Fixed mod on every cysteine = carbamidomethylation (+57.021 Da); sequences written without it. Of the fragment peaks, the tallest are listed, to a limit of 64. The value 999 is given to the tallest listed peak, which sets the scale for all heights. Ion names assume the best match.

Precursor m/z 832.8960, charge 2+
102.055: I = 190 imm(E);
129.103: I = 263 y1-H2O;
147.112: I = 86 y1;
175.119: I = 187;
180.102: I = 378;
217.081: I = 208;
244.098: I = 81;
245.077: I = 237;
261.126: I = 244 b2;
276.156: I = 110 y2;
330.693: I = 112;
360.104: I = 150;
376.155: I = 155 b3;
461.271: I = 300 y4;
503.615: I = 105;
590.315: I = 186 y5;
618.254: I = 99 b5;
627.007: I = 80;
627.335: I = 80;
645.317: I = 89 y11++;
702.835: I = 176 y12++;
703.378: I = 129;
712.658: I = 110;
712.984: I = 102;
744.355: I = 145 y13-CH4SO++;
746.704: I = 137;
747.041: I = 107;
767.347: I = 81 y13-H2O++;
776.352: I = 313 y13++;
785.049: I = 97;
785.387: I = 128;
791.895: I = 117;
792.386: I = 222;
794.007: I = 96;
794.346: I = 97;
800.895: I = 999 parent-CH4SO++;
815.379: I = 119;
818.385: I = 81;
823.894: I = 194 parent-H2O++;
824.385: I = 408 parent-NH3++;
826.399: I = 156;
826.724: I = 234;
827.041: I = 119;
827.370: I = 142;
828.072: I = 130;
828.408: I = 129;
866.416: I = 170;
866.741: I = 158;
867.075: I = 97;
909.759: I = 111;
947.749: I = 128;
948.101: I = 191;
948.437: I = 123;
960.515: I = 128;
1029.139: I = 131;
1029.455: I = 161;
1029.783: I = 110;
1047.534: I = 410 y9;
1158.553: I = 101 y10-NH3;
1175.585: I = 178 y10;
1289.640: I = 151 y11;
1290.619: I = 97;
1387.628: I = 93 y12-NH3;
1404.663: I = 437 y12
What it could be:
* IM[Oxidation]DNQSEQLEGKEK, 0.99
PTMs: oxidation on M2 | Monoisotopic mass: 1663.7723 Da | Matched intensity: 49% | Bonds covered: 9 of 13 | Residues whose order the peaks leave open: S6-L9, G11-K12

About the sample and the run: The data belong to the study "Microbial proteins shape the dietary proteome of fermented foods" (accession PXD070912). Bead-beating lysis in 5% SDS, S-Trap digestion with trypsin, 1 µg peptides on 75 cm PepMap C18 nanoLC, 140 min gradient, Orbitrap Exploris 480 DDA top-15. Recorded for this sample: material: tempeh; extract: SDS lysate, S-Trap tryptic peptides. The proteins underwent trypsin digestion. The instrument in this experiment was Orbitrap Exploris 480; ions were fragmented by HCD.